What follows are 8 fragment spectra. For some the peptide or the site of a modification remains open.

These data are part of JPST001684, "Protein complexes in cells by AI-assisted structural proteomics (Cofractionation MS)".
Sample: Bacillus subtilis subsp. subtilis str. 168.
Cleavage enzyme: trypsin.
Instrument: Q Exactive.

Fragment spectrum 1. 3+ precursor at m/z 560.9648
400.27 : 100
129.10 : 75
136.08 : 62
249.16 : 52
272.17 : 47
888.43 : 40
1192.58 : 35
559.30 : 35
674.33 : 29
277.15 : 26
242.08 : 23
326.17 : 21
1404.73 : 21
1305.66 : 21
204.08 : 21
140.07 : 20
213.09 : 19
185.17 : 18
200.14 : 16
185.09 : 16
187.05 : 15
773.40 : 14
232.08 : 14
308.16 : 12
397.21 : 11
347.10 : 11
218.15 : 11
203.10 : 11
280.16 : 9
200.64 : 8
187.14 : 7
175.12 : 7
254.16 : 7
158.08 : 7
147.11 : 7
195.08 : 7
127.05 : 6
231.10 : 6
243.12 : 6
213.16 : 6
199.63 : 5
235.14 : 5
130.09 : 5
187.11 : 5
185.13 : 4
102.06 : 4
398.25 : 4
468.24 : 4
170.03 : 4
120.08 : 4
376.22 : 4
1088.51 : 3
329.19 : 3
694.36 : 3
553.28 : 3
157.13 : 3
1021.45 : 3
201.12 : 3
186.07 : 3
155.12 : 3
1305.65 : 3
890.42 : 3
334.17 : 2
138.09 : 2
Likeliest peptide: LYVISEETKRDEAK (90%)
Modifications: none | Calculated mass: 1679.8730 Da | Share of listed intensity explained: 36%
Marked peaks:
102.06  immonium E
129.10  y1-H2O
130.09  y1-NH3
136.08  immonium Y
147.11  y1
200.14  y2-H2O
201.12  y2-NH3
218.15  y2
249.16  a2
277.15  b2
376.22  b3
553.28  y9++
694.36  y12-NH3++
1192.58  y10
1305.66  y11
1404.73  y12

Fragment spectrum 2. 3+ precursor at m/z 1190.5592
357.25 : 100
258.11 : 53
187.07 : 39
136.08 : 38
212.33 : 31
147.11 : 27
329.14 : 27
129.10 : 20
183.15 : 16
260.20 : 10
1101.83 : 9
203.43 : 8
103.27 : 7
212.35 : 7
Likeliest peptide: GEAAYLNC[+71.0371]PMTEEEFDRFHEALTSAETVPLK (60%) / other (40%)
Marked peaks:
129.10  y1-H2O
136.08  immonium Y
147.11  y1
187.07  b2
258.11  b3
260.20  y2
329.14  b4
357.25  y3

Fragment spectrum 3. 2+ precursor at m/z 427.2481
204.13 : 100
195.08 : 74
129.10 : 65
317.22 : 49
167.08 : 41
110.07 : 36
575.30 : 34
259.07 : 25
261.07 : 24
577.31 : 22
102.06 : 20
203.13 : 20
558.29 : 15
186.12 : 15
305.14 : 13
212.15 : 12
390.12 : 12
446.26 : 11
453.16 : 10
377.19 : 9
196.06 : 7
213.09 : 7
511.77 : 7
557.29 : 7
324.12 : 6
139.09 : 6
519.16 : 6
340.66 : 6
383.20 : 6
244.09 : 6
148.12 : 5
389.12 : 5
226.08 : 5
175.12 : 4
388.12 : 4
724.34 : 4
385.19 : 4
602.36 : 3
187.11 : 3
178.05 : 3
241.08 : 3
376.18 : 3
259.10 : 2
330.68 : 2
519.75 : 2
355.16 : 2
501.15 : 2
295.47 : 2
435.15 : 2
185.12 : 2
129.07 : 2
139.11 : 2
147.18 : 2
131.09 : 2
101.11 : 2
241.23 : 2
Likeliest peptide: unknown

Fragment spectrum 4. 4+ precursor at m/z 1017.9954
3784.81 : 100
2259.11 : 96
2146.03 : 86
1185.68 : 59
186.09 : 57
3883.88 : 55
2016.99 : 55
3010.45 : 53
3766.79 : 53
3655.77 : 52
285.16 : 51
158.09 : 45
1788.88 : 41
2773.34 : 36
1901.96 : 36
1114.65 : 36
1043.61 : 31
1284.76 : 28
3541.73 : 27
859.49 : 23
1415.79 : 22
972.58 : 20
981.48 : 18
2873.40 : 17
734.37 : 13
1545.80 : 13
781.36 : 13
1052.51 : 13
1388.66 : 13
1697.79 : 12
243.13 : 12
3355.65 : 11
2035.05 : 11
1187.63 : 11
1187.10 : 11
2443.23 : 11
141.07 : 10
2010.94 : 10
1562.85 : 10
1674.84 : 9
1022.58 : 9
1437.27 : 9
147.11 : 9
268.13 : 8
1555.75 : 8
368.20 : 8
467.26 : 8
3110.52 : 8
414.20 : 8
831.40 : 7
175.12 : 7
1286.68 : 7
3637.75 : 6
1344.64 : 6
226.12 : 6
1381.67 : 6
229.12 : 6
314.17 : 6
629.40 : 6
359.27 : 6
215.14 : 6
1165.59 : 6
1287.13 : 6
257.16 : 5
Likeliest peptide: NAVENGEFVVHVSDEAIIEDINETAASLRPDESELTR (99%)
Modifications: none | Calculated mass: 4067.9560 Da | Share of listed intensity explained: 66%
Marked peaks:
158.09  a2
175.12  y1
186.09  b2
215.14  internal LT
229.12  internal VE
243.13  internal IE
257.16  a3
268.13  b3-NH3
285.16  b3
314.17  internal EAI
414.20  b4
734.37  y6
1545.80  y14
1674.84  y15
1697.79  b16
1788.88  y16
1901.96  y17
2016.99  y18
2146.03  y19
2259.11  y20
2443.23  y22
2873.40  y26
3010.45  y27
3355.65  y30
3541.73  y32
3637.75  y33-H2O
3655.77  y33
3766.79  y34-H2O
3784.81  y34
3883.88  y35

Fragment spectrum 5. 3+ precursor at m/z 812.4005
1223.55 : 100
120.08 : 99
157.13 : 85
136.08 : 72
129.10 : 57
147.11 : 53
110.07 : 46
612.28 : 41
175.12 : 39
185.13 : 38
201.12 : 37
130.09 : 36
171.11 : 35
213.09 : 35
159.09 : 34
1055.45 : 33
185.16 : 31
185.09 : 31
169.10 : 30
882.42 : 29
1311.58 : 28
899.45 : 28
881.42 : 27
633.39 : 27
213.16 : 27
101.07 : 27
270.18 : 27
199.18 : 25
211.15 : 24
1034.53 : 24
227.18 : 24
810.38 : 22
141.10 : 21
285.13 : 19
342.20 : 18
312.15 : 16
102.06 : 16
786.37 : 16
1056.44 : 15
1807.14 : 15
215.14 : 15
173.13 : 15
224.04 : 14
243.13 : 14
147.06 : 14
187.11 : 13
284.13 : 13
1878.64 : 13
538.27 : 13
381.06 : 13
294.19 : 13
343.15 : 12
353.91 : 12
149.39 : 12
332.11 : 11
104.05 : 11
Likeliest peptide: no confident match

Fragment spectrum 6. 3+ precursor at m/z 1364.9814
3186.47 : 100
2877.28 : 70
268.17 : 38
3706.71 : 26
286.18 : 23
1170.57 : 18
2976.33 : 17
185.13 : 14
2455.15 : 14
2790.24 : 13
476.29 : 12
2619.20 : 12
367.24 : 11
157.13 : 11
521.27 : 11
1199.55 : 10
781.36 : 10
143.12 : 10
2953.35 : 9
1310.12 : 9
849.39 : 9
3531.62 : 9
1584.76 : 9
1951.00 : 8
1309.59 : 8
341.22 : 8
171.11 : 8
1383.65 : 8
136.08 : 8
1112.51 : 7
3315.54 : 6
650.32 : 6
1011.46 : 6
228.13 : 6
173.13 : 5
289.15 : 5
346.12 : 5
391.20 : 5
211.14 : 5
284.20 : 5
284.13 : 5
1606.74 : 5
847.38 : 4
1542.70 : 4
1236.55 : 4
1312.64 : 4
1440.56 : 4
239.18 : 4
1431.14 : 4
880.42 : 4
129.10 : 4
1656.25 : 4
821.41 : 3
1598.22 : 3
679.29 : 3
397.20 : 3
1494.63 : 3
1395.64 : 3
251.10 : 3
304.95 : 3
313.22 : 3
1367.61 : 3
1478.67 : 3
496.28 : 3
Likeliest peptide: not identified

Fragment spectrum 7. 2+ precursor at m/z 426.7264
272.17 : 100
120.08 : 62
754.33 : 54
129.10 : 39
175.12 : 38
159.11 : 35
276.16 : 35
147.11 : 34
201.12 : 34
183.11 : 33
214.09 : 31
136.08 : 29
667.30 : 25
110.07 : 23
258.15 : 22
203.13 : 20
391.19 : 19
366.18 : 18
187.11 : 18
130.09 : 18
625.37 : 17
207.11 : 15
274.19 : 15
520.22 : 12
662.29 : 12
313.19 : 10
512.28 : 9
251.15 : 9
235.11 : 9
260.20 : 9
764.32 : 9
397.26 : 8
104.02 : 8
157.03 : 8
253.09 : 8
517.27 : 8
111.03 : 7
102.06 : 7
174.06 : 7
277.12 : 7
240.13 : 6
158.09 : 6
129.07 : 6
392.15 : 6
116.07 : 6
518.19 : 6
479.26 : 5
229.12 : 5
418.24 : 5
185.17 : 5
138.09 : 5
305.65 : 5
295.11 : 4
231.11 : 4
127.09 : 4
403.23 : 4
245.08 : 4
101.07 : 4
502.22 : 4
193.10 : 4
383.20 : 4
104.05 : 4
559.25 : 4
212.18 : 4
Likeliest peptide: AGYEATLK (25%) / other (75%)
Marked peaks:
101.07  a2
102.06  immonium E
129.07  b2
129.10  y1-H2O
130.09  y1-NH3
136.08  immonium Y
147.11  y1
260.20  y2

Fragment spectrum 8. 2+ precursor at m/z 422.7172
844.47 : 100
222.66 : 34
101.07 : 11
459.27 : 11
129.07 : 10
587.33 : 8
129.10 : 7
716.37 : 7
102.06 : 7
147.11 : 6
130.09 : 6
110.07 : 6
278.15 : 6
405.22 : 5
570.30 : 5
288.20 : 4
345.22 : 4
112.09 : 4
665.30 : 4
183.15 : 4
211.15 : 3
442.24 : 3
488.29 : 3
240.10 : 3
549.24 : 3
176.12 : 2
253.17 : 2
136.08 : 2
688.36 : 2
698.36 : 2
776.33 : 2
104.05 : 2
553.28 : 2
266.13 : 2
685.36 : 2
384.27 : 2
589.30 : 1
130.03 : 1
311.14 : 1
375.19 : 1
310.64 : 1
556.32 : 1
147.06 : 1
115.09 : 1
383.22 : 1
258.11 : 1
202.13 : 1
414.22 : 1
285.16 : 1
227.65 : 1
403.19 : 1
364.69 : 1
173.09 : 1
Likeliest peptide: GAEQNGIR (90%)
Modifications: none | Calculated mass: 843.4199 Da | Share of listed intensity explained: 26%
Marked peaks:
101.07  a2
102.06  immonium E
112.09  immonium R-NH3
129.07  b2
240.10  b3-H2O
258.11  b3
288.20  y2
345.22  y3
442.24  y4-NH3
459.27  y4
570.30  y5-NH3
587.33  y5
698.36  y6-H2O
716.37  y6